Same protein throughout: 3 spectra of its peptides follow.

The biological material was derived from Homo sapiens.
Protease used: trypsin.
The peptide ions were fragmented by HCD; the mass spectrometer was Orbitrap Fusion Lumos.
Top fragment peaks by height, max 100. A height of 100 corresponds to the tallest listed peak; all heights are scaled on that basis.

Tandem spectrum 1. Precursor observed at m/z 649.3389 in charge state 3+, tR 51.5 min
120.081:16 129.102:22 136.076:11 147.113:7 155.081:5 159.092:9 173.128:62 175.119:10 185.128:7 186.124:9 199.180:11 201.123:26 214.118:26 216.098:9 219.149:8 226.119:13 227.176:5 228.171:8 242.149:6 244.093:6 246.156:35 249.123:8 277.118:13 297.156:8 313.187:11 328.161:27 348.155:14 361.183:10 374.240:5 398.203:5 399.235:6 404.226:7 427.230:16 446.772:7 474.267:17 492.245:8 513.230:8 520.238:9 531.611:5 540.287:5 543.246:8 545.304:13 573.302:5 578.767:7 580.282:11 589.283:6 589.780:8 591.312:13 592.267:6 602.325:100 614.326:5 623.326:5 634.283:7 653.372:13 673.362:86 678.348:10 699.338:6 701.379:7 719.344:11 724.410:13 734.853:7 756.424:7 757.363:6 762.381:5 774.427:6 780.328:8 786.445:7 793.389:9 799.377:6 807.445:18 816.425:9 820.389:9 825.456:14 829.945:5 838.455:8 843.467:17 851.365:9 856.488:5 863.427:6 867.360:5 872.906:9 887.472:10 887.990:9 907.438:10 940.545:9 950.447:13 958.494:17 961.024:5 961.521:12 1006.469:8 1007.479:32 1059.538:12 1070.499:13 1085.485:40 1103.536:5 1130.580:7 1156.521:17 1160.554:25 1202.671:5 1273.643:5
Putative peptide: VKYEAPQATDGLAGALDAR
Confidence: high, 99%
Peak assignments: 175.119 [y1], 246.156 [y2], 361.183 [y3], 474.267 [y4], 545.304 [y5], 602.325 [y6], 673.362 [y7], 786.445 [y8], 843.467 [y9], 958.494 [y10], 1059.538 [y11], 1130.580 [y12], 678.348 [y14^2], 228.171 [b2], 591.312 [b5], 816.425 [b7], 1103.536 [b10], 1160.554 [b11], 1273.643 [b12], 825.456 [y9-H2O], 573.302 [b5-H2O], 242.149 [int(GLA)], 297.156 [int(APQ)], 313.187 [int(LAGA)], 398.203 [int(PQAT)], 492.245 [int(KYEA)], 513.230 [int(PQATD)], 136.076 [Imm-Y]

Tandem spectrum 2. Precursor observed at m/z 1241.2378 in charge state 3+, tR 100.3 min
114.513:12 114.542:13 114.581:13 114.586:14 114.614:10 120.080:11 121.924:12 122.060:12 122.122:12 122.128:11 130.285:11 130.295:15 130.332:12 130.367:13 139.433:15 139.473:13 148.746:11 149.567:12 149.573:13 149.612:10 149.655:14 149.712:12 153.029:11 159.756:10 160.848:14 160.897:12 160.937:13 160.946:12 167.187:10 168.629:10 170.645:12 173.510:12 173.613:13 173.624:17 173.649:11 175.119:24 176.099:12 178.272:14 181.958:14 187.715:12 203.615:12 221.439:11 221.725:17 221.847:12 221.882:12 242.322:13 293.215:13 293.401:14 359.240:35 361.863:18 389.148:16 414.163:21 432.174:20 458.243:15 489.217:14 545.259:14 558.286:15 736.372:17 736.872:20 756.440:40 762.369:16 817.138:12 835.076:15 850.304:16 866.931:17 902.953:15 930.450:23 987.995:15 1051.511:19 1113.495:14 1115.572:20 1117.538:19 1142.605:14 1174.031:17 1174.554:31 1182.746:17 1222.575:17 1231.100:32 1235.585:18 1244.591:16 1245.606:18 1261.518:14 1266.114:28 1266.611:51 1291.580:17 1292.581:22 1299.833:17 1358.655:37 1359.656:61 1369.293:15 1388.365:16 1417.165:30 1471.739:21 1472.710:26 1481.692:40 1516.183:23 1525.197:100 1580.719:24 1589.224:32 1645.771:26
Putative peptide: ATDGSLQSEDWALN(+0.98)MEIC(+57.02)DIINETEEGPKDALR
Confidence: fairly high, 90%
Peak assignments: 175.119 [y1], 359.240 [y3], 756.440 [y7], 1115.572 [y10], 558.286 [y10^2], 1358.655 [y12], 1471.739 [y13], 736.372 [y13^2], 930.450 [y16^2], 1051.511 [y18^2], 1174.554 [y20^2], 1231.100 [y21^2], 1266.611 [y22^2], 1359.656 [y23^2], 1417.165 [y24^2], 1481.692 [y25^2], 1525.197 [y26^2], 1589.224 [y27^2], 1645.771 [y28^2], 432.174 [b5], 545.259 [b6], 1261.518 [b12], 1222.575 [y21-NH3^2], 1516.183 [y26-H2O^2], 1580.719 [y27-NH3^2], 414.163 [b5-H2O], 389.148 [int(IC(+57.02)D)], 736.872 [y13^2 isotope]

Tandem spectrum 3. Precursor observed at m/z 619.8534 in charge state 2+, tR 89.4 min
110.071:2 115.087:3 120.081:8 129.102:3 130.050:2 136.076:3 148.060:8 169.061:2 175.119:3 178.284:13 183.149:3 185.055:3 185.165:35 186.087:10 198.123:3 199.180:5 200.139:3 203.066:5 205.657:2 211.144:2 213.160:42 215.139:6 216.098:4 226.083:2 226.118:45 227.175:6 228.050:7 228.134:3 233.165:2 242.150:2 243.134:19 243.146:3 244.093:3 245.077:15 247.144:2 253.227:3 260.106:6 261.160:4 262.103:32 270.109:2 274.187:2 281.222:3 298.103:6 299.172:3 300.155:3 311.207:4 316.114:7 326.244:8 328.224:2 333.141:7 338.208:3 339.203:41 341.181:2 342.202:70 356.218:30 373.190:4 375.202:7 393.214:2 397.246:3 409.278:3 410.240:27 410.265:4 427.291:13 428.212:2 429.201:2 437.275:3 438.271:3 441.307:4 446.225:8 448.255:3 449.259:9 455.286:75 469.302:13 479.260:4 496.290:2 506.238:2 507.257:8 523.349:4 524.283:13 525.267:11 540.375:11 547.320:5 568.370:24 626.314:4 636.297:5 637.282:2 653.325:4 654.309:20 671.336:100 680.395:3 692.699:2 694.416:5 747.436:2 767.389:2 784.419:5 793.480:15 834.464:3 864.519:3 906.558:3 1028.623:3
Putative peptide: VLELIPQIANE
Confidence: high, 99%
Peak assignments: 148.060 [y1], 262.103 [y2], 333.141 [y3], 446.225 [y4], 671.336 [y6], 784.419 [y7], 213.160 [b2], 342.202 [b3], 455.286 [b4], 568.370 [b5], 793.480 [b7], 906.558 [b8], 130.050 [y1-H2O], 244.093 [y2-H2O], 245.077 [y2-NH3], 316.114 [y3-NH3], 428.212 [y4-H2O], 429.201 [y4-NH3], 653.325 [y6-H2O], 654.309 [y6-NH3], 767.389 [y7-NH3], 437.275 [b4-H2O], 185.165 [a2], 427.291 [a4], 540.375 [a5], 183.149 [int(IP-CO)], 186.087 [int(AN)], 198.123 [int(PQ-CO)], 199.180 [int(LI-CO)], 211.144 [int(IP)], 215.139 [int(LE-CO)], 226.118 [int(PQ)], 227.175 [int(LI)], 242.150 [int(QI)], 243.134 [int(LE)], 299.172 [int(IAN)], 338.208 [int(LEL-H2O)], 339.203 [int(IPQ)], 356.218 [int(LEL)], 410.240 [int(PQIA)], 469.302 [int(LELI)], 524.283 [int(PQIAN)]

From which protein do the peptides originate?
Target of Myb1 membrane trafficking protein (TOM1, O60784).

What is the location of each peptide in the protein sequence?
ATDGSLQSEDWALNMEICDIINETEEGPKDALR (20-52), VLELIPQIANE (268-278), VKYEAPQATDGLAGALDAR (384-402).

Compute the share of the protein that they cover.
63 out of 492 residues (13%).